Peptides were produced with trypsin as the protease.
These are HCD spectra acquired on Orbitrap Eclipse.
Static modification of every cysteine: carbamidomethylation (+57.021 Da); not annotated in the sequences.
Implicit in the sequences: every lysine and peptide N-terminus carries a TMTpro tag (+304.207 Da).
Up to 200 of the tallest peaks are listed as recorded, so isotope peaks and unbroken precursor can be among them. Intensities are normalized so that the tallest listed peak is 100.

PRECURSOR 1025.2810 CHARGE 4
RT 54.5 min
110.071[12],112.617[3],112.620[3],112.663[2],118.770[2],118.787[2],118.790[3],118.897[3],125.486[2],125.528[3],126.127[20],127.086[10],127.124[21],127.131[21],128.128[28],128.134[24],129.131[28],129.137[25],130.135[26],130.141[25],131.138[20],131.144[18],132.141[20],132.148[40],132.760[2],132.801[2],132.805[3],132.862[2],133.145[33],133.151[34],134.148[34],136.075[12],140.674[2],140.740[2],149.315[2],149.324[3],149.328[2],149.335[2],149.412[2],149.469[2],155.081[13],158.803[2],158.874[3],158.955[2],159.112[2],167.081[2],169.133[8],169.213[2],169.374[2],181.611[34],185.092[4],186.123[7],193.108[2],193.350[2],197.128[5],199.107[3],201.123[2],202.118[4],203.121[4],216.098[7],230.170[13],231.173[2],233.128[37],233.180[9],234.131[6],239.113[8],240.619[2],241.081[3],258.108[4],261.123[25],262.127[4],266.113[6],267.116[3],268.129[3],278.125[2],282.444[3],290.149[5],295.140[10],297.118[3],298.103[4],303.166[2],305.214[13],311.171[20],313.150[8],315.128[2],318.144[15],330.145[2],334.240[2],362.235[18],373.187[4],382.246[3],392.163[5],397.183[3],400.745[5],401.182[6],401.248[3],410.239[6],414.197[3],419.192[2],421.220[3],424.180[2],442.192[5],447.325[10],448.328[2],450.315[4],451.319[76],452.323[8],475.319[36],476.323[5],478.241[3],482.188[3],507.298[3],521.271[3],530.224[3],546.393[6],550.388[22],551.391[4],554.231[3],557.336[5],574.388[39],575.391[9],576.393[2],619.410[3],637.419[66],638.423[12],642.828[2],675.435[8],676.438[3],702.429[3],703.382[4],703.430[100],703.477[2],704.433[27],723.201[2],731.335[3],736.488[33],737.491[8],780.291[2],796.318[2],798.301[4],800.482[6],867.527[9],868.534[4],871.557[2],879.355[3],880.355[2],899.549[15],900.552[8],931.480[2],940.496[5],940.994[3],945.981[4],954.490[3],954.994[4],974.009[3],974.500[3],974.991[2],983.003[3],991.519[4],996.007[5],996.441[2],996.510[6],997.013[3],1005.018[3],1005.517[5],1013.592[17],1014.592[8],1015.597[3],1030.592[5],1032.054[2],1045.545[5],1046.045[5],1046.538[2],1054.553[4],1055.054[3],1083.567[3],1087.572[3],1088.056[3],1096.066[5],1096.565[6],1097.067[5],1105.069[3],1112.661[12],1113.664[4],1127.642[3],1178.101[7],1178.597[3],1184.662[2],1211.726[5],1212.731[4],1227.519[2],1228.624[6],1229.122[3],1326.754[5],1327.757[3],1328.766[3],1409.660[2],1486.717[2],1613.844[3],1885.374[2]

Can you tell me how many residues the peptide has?
The peptide is 33 residues long.

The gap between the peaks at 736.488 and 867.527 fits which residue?
The separation is 131.039, consistent with methionine (M) at residue mass 131.040.

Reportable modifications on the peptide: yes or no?
No, none to report.

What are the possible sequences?
GLVEPVNVVDNGDGTHTVTYTPSQEGPYMVSVK
P(correct): 0.99

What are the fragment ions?
703.430 = b4, 451.319 = y1, 637.419 = y3, 132.148 = reporter, 574.388 = b3, 233.128 = int(PY-CO), 475.319 = b2, 133.151 = reporter, 134.148 = reporter, 133.145 = reporter, 736.488 = y4, 128.128 = reporter, 129.131 = reporter, 704.433 = b4+i, 130.135 = reporter, 129.137 = reporter, 130.141 = reporter, 261.123 = int(PY), 128.134 = reporter, 550.388 = y2, 127.124 = reporter, 127.131 = reporter, 126.127 = reporter, 132.141 = reporter, 131.138 = reporter, 311.171 = int(PVN), 131.144 = reporter, 362.235 = b1, 1013.592 = b7, 318.144 = int(GPY), 899.549 = b6, 305.214 = intact tag, 155.081 = int(GP), 110.071 = imm. H, 136.075 = imm. Y, 638.423 = y3+i, 1112.661 = b8, 127.086 = int(GP-CO), 295.140 = int(PSQ-H2O), 447.325 = a2, 867.527 = y5, 575.391 = b3+i, 737.491 = y4+i, 313.150 = int(PSQ), 675.435 = a4, 452.323 = y1+i, 900.552 = b6+i, 1014.592 = b7+i, 169.133 = int(PV-CO), 239.113 = int(TH), 216.098 = int(SQ), 1178.101 = b20-NH3^2, 1096.565 = y17^2+i, 234.131 = int(PY-CO)+i, 410.239 = int(PVNV), 1228.624 = b21-NH3^2, 546.393 = a3, 800.482 = b5, 996.510 = y15^2+i, 1096.066 = y17^2, 442.192 = int(PSQE), 197.128 = int(PV), 1005.517 = b17^2+i, 476.323 = b2+i, 1326.754 = b10, 1046.045 = y16^2+i, 1211.726 = b9, 1045.545 = y16^2, 1097.067 = y17^2+2i, 392.163 = int(PYM), 1030.592 = y6, 996.007 = y15^2, 185.092 = int(PS), 868.534 = y5+i, 262.127 = int(PY)+i, 954.994 = b16^2+i, 258.108 = int(QE), 1212.731 = b9+i, 551.391 = y2+i, 945.981 = b16-NH3^2, 1113.664 = b8+i, 1054.553 = b18^2, 1327.757 = b10+i, 397.183 = int(GTHT), 1005.018 = b17^2, 414.197 = int(TPSQ), 954.490 = b16^2, 1178.597 = b20-NH3^2+i, 1105.069 = b19^2, 676.438 = a4+i, 619.410 = y3-H2O, 199.107 = int(TP), 1328.766 = b10+2i, 1055.054 = b18^2+i, 1127.642 = y7, 1229.122 = b21-NH3^2+i, 297.118 = int(QEG-H2O), 997.013 = y15^2+2i, 1015.597 = b7+2i, 871.557 = a6, 1046.538 = y16^2+2i, 167.081 = int(PS-H2O), 576.393 = b3+2i, 448.328 = a2+i, 334.240 = a1, 201.123 = int(TV), 1184.662 = y8, 315.128 = int(QEG)